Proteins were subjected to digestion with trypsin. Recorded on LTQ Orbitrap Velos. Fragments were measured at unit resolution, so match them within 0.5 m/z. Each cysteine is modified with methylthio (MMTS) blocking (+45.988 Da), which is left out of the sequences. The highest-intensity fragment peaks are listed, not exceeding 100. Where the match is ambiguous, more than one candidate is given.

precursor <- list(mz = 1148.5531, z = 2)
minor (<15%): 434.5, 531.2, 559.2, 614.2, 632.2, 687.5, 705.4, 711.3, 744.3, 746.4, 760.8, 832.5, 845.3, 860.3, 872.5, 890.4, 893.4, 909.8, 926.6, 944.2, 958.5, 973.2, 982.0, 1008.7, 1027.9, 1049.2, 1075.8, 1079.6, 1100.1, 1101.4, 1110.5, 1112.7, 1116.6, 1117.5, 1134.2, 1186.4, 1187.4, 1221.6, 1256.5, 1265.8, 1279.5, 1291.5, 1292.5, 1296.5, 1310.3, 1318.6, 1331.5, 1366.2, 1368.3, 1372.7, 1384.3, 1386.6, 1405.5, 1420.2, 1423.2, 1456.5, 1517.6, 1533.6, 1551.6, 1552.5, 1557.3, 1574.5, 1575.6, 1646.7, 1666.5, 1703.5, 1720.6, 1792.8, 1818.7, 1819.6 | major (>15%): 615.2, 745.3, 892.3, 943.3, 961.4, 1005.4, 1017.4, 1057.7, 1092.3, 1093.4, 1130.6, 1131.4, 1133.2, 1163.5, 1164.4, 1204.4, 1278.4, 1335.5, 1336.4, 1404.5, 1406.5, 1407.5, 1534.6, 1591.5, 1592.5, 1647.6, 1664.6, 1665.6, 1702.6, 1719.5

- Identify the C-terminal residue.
  Tyrosine, i.e. Y.

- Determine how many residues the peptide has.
  Peptide length = 22 residues.

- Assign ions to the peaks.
  632.2 -> y5, 745.3 -> y6 +I, 892.3 -> y7 +F, 1005.4 -> y8 +L, 1092.3 -> y9 +S, 1163.5 -> y10 +A, 1278.4 -> y11 +D, 1335.5 -> y12 +G, 1406.5 -> y13 +A, 1534.6 -> y14 +Q, 1591.5 -> y15 +G, 1719.5 -> y16 +Q, 860.3 -> y16(2+), 1818.7 -> y17 +V, 909.8 -> y17(2+), 982.0 -> y19(2+) +GS, 1017.4 -> y20(2+) +A, 705.4 -> b7, 890.4 -> b9 +GQ, 961.4 -> b10 +A, 1133.2 -> b12 +GD, 1204.4 -> b13 +A, 1291.5 -> b14 +S, 1404.5 -> b15 +L, 1551.6 -> b16 +F, 1664.6 -> b17 +I, 1792.8 -> b18 +Q, 614.2 -> y5-H2O, 615.2 -> y5-NH3, 1517.6 -> y14-NH3, 1574.5 -> y15-NH3, 1702.6 -> y16-NH3, 559.2 -> b6-H2O, 744.3 -> b8-H2O, 943.3 -> b10-H2O, 1186.4 -> b13-H2O, 1187.4 -> b13-NH3, 1386.6 -> b15-H2O, 1533.6 -> b16-H2O, 1646.7 -> b17-H2O, 1647.6 -> b17-NH3, 746.4 -> y6 13C, 893.4 -> y7 13C, 1093.4 -> y9 13C, 1134.2 -> b12 13C, 1164.4 -> y10 13C, 1279.5 -> y11 13C, 1292.5 -> b14 13C, 1336.4 -> y12 13C, 1405.5 -> b15 13C, 1407.5 -> y13 13C, 1552.5 -> b16 13C, 1592.5 -> y15 13C, 1703.5 -> y16-NH3 13C, 1720.6 -> y16 13C, 1819.6 -> y17 13C

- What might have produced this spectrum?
  YVAGSVQGQAGDASLFIQNHAY
Match confidence: 0.99

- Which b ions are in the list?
  b7, b9, b10, b12, b13, b14, b15, b16, b17 and b18.